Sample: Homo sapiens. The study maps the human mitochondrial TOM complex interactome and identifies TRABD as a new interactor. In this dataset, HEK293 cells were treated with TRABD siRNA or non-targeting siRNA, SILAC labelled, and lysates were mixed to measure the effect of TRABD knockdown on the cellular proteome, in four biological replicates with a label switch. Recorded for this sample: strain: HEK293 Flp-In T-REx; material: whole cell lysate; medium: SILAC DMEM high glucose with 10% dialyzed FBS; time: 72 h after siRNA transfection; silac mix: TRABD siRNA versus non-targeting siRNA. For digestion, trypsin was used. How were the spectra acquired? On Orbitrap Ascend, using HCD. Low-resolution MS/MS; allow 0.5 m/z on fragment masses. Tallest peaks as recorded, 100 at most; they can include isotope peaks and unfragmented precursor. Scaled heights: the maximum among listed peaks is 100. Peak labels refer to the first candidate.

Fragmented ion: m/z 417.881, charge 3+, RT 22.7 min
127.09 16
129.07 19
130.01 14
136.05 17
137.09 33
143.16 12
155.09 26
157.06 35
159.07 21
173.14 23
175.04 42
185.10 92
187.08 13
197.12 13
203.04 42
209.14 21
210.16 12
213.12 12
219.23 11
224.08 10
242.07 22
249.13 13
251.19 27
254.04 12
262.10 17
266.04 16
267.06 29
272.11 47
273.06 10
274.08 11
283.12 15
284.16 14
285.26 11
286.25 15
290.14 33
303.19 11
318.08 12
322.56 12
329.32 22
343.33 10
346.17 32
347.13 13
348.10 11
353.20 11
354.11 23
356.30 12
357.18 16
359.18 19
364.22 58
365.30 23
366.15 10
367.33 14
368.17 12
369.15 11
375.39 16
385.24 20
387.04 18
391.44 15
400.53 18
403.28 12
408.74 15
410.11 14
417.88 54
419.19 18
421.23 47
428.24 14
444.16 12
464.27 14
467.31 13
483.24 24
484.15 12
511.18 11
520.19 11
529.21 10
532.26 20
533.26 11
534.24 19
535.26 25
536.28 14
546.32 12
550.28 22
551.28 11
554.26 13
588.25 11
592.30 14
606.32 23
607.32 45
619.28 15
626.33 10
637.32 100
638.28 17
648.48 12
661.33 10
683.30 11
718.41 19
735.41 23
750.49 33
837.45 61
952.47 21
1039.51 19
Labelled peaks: 155.09 is y1 | 284.16 is y2 | 421.23 is y3 | 550.28 is y4 | 637.32 is y5 | 750.49 is y6 | 837.45 is y7 | 952.47 is y8 | 1039.51 is y9 | 520.19 is y9(2+) | 137.09 is y1-H2O | 532.26 is y4-H2O | 185.10 is a2 | 272.11 is a3 | 213.12 is b2 or y5(3+) | 638.28 is y5 iso1
Potential peptides:
* LVSDSLSEHEK[Label:13C(6)15N(2)] (99%)
Elemental formula: C46[13C]6H86N12[15N]2O21 | Monoisotopic mass: 1250.6234 Da | Explained intensity: 28% | Bond coverage: 9 of 10 | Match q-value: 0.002 | Protein: Zinc finger RNA-binding protein (ZFR, Q96KR1) | Residues: 757-767 | Organism: Homo sapiens | Neutral mass: 1250.621 Da